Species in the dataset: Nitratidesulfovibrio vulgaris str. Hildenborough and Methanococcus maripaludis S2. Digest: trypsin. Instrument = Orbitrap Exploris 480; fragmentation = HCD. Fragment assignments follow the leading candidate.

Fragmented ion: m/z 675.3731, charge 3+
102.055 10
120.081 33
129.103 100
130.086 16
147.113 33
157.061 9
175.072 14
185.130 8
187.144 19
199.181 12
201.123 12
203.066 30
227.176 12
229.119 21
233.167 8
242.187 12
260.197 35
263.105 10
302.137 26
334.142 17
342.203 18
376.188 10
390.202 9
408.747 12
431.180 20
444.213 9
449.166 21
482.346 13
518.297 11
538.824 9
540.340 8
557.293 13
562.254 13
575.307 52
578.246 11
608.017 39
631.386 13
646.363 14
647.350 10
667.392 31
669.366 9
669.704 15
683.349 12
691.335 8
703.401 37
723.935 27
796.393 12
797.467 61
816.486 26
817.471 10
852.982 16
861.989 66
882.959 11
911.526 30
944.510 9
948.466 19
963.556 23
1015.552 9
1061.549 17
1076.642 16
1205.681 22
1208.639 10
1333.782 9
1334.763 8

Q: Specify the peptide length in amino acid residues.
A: A total of 17 residues.

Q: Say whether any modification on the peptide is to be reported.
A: No, nothing to report.

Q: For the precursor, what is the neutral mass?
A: Multiplying (m/z − 1.00728) by 3 gives a neutral mass of 2023.097 Da.

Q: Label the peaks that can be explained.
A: y1 = 147.113; y2 = 260.197; y5 = 575.307; y6 = 703.401; y7 = 816.486; y7²⁺ = 408.747; y8 = 963.556; y9 = 1076.642; y9²⁺ = 538.824; y10 = 1205.681; y11 = 1333.782; y11²⁺ = 667.392; y12²⁺ = 723.935; y13²⁺ = 797.467; y14²⁺ = 861.989; y15²⁺ = 911.526; y15³⁺ = 608.017; y16³⁺ = 646.363; b2 = 203.066; b3 = 302.137; b4 = 431.180; b5 = 578.246; b6 = 691.335; b8 = 948.466; b9 = 1061.549; b10 = 1208.639; b15²⁺ = 882.959; y1-H2O = 129.103; y1-NH3 = 130.086; y2-H2O = 242.187; y5-H2O = 557.293; y14-H2O²⁺ = 852.982; a2 = 175.072; parent-H2O³⁺ = 669.366; parent-NH3³⁺ = 669.704; internal VE-CO = 201.123; internal VE = 229.119; internal VEF = 376.188; internal EFL = 390.202; internal KGEE = 444.213; internal EFLK = 518.297; immonium E = 102.055; immonium F = 120.081

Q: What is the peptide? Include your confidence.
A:
1. SDVEFLKELFLKGEELK | very high